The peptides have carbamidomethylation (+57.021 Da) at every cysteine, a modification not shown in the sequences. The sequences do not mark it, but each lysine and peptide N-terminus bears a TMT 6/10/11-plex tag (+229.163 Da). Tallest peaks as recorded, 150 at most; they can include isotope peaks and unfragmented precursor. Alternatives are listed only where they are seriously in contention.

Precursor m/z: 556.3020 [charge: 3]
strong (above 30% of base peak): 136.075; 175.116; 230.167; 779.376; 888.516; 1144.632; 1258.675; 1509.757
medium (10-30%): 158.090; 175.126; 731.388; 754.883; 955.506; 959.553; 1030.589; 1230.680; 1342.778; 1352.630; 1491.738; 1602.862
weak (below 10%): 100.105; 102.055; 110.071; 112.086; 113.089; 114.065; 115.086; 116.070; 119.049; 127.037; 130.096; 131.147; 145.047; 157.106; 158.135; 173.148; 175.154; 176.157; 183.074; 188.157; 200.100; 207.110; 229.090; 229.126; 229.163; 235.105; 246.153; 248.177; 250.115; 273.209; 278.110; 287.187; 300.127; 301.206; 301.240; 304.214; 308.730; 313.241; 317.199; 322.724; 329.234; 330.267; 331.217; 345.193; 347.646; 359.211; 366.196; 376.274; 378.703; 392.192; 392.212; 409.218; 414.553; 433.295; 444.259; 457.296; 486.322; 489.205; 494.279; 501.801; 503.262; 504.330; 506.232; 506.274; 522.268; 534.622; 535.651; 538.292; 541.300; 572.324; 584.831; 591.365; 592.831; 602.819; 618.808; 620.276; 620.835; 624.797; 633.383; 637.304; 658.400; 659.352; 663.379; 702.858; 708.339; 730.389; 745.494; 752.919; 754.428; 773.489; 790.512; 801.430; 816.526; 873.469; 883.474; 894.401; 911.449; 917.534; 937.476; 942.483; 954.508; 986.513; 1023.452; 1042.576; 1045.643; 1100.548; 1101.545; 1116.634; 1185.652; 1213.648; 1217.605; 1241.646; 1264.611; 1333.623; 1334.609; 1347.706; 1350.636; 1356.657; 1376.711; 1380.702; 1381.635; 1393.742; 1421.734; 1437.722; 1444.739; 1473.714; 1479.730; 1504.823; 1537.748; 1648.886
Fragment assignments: y1 +R = 175.116 | y2 +A = 246.153 | y3 +Y = 409.218 | y5 +NN = 637.304 | y6 +A = 708.339 | y7 +A = 779.376 | y8 +D = 894.401 | y9 +E = 1023.452 | y10 +K = 1380.702 | b1 +G = 287.187 | b2²⁺ +K = 322.724 | b3 +E = 773.489 | b4 +D = 888.516 | b5 +A = 959.553 | b6 +A = 1030.589 | b7 +N = 1144.632 | b8 +N = 1258.675 | b9 +Y = 1421.734 | y1-NH3 = 158.090 | y2-NH3 = 229.126 | y3-NH3 = 392.192 | y4-NH3 = 506.232 | y5-NH3 = 620.276 | b8-NH3 = 1241.646 | b8-H2O²⁺ = 620.835 | b9-NH3²⁺ = 702.858 | a3 = 745.494 | a7 = 1116.634 | a8 = 1230.680 | a9 = 1393.742 | internal YA-CO = 207.110 | internal NN = 229.090 | internal YA = 235.105 | internal NY-CO = 250.115 | internal NY = 278.110 | internal ANN = 300.127 | immonium E = 102.055 | immonium R-NH3 = 112.086 | immonium Y = 136.075 | tag ion = 230.167 | reporter = 131.147 | immonium R-NH3+i = 113.089
Best candidate: GKEDAANNYAR - very high, 99%
Modifications: only the fixed ones
Elemental formula: C65[13C]8H117N19[15N]2O23
Theoretical neutral mass: 1665.8840 Da
Explained intensity: 48%
Cleavages seen: 10 of 10
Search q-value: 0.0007
Precursor neutral mass: 1665.884 Da
Peptide ends: one end was not made by the enzyme

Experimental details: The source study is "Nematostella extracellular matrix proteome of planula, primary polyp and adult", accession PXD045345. Sample organism: Nematostella vectensis. Recorded for this sample: material: decellularized mesoglea (extracellular matrix). Enzyme: trypsin. Mass spectrometer: Q Exactive.